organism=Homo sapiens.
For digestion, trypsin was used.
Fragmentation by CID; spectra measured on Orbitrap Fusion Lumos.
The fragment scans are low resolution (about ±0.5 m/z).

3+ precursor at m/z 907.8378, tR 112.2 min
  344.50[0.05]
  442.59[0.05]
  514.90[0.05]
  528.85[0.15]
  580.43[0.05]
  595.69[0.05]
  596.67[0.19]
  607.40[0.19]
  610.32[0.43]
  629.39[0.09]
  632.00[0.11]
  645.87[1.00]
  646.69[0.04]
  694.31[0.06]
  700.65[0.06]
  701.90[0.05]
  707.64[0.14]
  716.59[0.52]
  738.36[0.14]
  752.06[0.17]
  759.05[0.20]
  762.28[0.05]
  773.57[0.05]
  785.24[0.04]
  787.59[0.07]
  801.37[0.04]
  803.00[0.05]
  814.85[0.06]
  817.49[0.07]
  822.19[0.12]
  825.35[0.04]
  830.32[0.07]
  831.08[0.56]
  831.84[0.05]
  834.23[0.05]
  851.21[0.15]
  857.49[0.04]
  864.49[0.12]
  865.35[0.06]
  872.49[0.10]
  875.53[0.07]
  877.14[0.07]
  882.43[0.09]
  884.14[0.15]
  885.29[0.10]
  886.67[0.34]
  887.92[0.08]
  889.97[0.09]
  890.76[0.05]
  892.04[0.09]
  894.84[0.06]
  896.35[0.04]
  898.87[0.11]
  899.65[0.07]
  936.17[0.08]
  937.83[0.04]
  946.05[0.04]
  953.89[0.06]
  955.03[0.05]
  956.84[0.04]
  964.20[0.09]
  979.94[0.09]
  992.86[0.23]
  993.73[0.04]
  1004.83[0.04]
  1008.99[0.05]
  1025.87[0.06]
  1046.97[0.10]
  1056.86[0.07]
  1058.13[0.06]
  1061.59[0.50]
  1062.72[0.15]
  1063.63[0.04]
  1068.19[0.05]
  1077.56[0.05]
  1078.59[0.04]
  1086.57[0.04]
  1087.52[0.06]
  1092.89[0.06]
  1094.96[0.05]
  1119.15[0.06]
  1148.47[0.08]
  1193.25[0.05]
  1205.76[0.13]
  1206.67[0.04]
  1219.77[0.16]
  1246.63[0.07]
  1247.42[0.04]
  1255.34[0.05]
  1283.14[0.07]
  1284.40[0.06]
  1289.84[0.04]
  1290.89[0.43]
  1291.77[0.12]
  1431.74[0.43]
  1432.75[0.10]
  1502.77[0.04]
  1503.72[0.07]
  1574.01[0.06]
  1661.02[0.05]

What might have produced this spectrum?
[+229.1629]-LK[+229.1629]PSTAYAPEGSPILMPAYTR - very high

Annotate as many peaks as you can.
645.87: b8^2, 831.08: b12^2, 716.59: y13^2, 1061.59: y9, 610.32: b7^2, 1431.74: y13, 1290.89: b8, 992.86: b15^2, 759.05: b10^2, 607.40: y5, 752.06: y14^2, 1219.77: b7, 851.21: y7, 528.85: b6^2, 1062.72: y9 M+1, 738.36: y6, 707.64: y13-H2O^2, 1205.76: y11, 1291.77: b8 M+1, 822.19: b12-H2O^2, 1432.75: y13 M+1, 936.17: b14^2, 1148.47: y10, 787.59: b11^2, 1056.86: b6, 1058.13: b16^2, 700.65: b2, 1574.01: b11, 1661.02: b12, 1502.77: y14, 1206.67: y11 M+1

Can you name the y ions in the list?
y5, y6, y7, y9, y10, y11, y13 and y14.